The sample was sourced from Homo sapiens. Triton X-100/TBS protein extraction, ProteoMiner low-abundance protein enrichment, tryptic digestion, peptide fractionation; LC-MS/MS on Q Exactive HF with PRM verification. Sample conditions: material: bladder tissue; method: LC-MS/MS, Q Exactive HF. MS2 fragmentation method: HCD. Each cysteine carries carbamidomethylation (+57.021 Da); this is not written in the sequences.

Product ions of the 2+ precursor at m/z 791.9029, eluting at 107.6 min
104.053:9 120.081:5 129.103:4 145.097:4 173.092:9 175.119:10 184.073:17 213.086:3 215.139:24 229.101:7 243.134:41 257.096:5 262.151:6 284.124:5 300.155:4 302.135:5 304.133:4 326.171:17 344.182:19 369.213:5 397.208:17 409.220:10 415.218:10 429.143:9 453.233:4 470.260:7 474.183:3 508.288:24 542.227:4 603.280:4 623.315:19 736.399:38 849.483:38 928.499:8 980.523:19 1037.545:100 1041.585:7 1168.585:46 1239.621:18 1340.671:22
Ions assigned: 175.119: y1 +R | 262.151: y2 +S | 409.220: y3 +F | 508.288: y4 +V | 623.315: y5 +D | 736.399: y6 +I | 849.483: y7 +I | 980.523: y8 +M | 1037.545: y9 +G | 1168.585: y10 +M | 1239.621: y11 +A | 1340.671: y12 +T | 243.134: b2 +LE | 344.182: b3 +T | 415.218: b4 +A | 603.280: b6 +MG | 326.171: b3-H2O | 397.208: b4-H2O | 215.139: a2 | 145.097: internal-TA-CO | 173.092: internal-TA | 284.124: internal-ETA-H2O | 302.135: internal-ETA | 304.133: internal-TAM | 104.053: Imm-M | 120.081: Imm-F
Interpretation: LETAMGMIIDVFSR
Confidence in the match: secure, 99%
Alternatives: -
Elemental formula: C69H115N17O21S2
Precursor mass error: +1.1 ppm
Share of listed intensity explained: 86%
From protein: Protein S100-P (S100P, P25815)
Protein positions: 4-17
Protein's organism: Homo sapiens
Order taken from the database: L1-E2